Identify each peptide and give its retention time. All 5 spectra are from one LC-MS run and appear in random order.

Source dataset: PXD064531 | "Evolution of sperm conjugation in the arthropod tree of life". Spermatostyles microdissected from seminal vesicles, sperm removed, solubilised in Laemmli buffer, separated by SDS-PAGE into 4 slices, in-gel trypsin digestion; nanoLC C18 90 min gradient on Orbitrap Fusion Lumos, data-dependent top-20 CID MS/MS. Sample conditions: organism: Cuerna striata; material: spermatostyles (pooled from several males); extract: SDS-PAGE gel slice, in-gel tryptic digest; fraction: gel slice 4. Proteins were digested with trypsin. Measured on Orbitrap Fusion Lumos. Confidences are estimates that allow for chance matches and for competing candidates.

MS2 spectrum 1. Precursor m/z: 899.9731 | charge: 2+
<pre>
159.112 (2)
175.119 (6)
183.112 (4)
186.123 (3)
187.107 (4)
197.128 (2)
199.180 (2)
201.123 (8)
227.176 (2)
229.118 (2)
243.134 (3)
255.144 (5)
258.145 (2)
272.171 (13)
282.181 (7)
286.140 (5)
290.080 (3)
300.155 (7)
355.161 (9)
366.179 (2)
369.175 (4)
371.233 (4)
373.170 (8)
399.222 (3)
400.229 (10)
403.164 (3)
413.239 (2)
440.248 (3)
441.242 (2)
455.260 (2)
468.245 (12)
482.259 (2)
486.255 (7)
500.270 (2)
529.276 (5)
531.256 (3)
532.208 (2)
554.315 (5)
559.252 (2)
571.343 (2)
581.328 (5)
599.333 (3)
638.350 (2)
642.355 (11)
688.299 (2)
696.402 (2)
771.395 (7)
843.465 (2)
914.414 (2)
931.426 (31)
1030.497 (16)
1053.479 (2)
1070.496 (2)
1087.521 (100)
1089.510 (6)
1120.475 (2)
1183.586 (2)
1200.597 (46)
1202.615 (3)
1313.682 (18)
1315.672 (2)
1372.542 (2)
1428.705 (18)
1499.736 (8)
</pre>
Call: ISVADLLGVC(+57.02)ELEQPR (0.99)
Annotated peaks:
y9: 1087.521
y10: 1200.597
y7: 931.426
y11: 1313.682
y12: 1428.705
y8: 1030.497
y2: 272.171
b5-H2O: 468.245
y5: 642.355
y3: 400.229
int. EQP: 355.161
int. SVAD: 373.170
b2: 201.123
y13: 1499.736
b3-H2O: 282.181
b5: 486.255
y6: 771.395
int. ADL: 300.155
y1: 175.119
int. VAD: 286.140
y2-NH3: 255.144
y4: 529.276
b6-H2O: 581.328
int. SV: 187.107
b2-H2O: 183.112
b4: 371.233
b6: 599.333
int. C(+57.02)EL: 403.164
int. C(+57.02)E: 290.080
int. VADL: 399.222
int. EL: 243.134
y9-NH3: 1070.496
a6: 571.343
int. LL: 227.176
int. DL: 229.118
int. C(+57.02)ELE: 532.208
int. SV-CO: 159.112
int. SVA: 258.145
int. ADLL: 413.239
int. LL-CO: 199.180
y10-NH3: 1183.586
RT (min): 107.5

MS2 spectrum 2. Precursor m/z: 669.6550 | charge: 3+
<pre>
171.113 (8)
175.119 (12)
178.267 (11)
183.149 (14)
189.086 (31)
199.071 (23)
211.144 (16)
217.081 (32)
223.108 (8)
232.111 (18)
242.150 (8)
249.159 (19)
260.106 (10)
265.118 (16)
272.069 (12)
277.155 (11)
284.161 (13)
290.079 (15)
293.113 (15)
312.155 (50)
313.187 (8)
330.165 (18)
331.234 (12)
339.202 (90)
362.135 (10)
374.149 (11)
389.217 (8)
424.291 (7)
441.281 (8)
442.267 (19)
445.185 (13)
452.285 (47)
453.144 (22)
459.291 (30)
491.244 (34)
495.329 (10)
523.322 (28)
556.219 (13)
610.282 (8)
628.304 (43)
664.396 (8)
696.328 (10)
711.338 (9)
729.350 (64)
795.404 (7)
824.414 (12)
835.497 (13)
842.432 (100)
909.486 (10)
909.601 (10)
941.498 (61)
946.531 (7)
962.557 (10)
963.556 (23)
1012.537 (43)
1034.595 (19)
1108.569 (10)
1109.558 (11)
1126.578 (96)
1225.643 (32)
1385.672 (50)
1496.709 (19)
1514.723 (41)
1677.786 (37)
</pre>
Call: DTLYEC(+57.02)VNAVLTHSQEK (0.99)
Annotated peaks:
y7: 842.432
y10: 1126.578
y6: 729.350
y8: 941.498
b3-H2O: 312.155
y12: 1385.672
y5: 628.304
y9: 1012.537
y13: 1514.723
y14: 1677.786
y4: 491.244
y11: 1225.643
b2: 217.081
a2: 189.086
b2-H2O: 199.071
int. YEC(+57.02): 453.144
int. LY-CO: 249.159
y13-H2O: 1496.709
int. C(+57.02)V-CO: 232.111
b3: 330.165
int. YE-CO: 265.118
int. EC(+57.02): 290.079
int. YE: 293.113
int. C(+57.02)VNA: 445.185
int. EC(+57.02)-H2O: 272.069
y10-NH3: 1109.558
int. C(+57.02)VN: 374.149
int. LY: 277.155
y10-H2O: 1108.569
int. C(+57.02)V: 260.106
y6-H2O: 711.338
int. AV: 171.113
RT (min): 89.6

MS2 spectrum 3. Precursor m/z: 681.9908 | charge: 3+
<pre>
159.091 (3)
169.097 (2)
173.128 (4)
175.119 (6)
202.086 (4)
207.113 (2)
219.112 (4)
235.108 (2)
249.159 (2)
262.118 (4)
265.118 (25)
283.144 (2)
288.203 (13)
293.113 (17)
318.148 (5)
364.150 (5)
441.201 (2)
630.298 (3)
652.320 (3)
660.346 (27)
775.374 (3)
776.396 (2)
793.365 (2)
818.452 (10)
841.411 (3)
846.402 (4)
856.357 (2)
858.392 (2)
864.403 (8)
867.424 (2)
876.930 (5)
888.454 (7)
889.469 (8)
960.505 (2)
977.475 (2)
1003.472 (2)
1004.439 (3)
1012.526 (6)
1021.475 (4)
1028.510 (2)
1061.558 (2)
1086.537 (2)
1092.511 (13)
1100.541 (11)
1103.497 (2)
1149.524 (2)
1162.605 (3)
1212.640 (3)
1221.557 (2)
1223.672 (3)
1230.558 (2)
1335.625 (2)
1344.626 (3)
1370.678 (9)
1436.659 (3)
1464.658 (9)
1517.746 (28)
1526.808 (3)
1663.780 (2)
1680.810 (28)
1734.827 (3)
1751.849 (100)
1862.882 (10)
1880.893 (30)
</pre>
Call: YEAYFNRPDIDGWEIR (0.99)
Annotated peaks:
y14: 1751.849
y15: 1880.893
y12: 1517.746
y13: 1680.810
y5: 660.346
a2: 265.118
b2: 293.113
y2: 288.203
y9: 1100.541
y15-H2O: 1862.882
y11: 1370.678
y7: 888.454
y1: 175.119
b3: 364.150
int. FN: 262.118
Imm-W: 159.091
y6: 775.374
y14-NH3: 1734.827
y13-NH3: 1663.780
int. PDID: 441.201
int. AY-CO: 207.113
int. AY: 235.108
y14-H2O++: 867.424
RT (min): 88.7

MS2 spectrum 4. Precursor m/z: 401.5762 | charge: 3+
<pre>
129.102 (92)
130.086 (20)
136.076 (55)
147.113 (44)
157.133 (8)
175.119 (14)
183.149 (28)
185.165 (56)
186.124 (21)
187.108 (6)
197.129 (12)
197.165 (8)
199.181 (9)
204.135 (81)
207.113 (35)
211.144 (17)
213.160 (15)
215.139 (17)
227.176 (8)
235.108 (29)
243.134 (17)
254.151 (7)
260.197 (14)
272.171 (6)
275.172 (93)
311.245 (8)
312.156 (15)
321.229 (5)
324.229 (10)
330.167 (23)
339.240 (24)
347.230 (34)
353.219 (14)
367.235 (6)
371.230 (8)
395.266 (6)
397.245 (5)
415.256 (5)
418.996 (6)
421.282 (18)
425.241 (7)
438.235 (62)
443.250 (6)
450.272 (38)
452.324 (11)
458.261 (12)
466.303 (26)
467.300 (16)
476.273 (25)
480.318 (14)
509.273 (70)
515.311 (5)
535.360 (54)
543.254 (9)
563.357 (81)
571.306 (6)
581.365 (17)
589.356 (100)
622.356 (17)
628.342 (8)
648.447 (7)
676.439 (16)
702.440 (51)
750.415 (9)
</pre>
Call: EIKPILAYAGK (0.99)
Annotated peaks:
y3: 275.172
y1-H2O: 129.102
y2: 204.135
b5-H2O: 563.357
y5: 509.273
y4: 438.235
Imm-Y: 136.076
y1: 147.113
b4-H2O: 450.272
int. AY-CO: 207.113
int. AY: 235.108
int. PI-CO: 183.149
int. IKP: 339.240
y2-H2O: 186.124
y1-NH3: 130.086
a2: 215.139
int. PI: 211.144
b5: 581.365
y6: 622.356
b2: 243.134
b6-H2O: 676.439
b3-H2O: 353.219
int. IKPI: 452.324
int. PIL: 324.229
int. IL-CO: 199.181
int. IL: 227.176
b3: 371.230
y2-NH3: 187.108
int. PILA: 395.266
RT (min): 61.2

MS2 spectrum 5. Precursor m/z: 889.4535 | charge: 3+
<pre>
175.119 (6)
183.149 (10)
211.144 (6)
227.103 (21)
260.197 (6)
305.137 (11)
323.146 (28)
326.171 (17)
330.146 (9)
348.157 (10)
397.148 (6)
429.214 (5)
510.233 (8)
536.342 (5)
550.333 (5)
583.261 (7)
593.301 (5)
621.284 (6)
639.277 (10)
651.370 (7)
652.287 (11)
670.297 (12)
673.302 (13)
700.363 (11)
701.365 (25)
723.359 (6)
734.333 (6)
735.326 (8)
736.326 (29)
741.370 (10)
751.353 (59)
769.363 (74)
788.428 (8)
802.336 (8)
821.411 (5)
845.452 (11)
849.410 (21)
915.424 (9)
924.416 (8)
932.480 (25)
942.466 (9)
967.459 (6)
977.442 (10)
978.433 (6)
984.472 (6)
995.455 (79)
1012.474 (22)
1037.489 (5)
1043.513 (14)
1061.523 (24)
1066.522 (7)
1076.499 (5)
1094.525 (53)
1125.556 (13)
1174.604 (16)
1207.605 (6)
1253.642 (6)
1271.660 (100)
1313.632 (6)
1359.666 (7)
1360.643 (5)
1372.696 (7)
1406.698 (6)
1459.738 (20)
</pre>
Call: ANHPYSVPEVISTPIESGHDLYLK (0.99)
Annotated peaks:
y11: 1271.660
b9: 995.455
b7: 769.363
b7-H2O: 751.353
b10: 1094.525
b3: 323.146
y8: 932.480
y9: 1061.523
int. PE: 227.103
y13: 1459.738
int. VPE: 326.171
y10: 1174.604
y9-H2O: 1043.513
b6: 670.297
b6-H2O: 652.287
y7: 845.452
b3-H2O: 305.137
a7: 741.370
int. PYS: 348.157
int. PI-CO: 183.149
b9-H2O: 977.442
int. PYS-H2O: 330.146
y6: 788.428
b5: 583.261
y12: 1372.696
y5: 651.370
a10: 1066.522
int. PI: 211.144
int. SGHD: 397.148
y11-H2O: 1253.642
b11: 1207.605
a9: 967.459
b9-NH3: 978.433
y2: 260.197
y4: 536.342
RT (min): 83.0